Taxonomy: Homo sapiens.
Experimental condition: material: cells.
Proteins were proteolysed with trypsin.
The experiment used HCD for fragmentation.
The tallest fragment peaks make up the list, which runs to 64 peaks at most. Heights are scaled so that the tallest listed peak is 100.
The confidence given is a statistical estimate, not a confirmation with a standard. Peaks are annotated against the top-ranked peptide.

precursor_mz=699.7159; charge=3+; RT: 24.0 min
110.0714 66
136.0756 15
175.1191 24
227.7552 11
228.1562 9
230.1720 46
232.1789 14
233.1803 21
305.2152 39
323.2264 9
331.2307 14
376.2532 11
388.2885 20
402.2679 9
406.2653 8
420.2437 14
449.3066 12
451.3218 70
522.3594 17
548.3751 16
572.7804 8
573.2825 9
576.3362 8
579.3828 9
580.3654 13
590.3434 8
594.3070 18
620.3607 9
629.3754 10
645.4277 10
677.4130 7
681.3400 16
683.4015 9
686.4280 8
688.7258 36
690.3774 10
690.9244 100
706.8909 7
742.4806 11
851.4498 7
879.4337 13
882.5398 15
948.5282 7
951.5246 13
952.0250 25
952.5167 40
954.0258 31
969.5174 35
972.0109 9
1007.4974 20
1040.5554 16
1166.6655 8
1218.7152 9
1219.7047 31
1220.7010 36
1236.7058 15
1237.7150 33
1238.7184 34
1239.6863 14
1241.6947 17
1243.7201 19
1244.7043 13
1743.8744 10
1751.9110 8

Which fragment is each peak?
immonium H at 110.0714, intact tag at 305.2152, y1 at 451.3218, b8++ at 572.7804, b8++ isotope at 573.2825, y2 at 579.3828, b3 at 594.3070, b4 at 681.3400, a6 at 851.4498, b6 at 879.4337, y5 at 882.5398, b7 at 1007.4974

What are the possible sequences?
(+304.21)-SSDSPTQHAVGFQK(+304.21) (almost certain, 99%)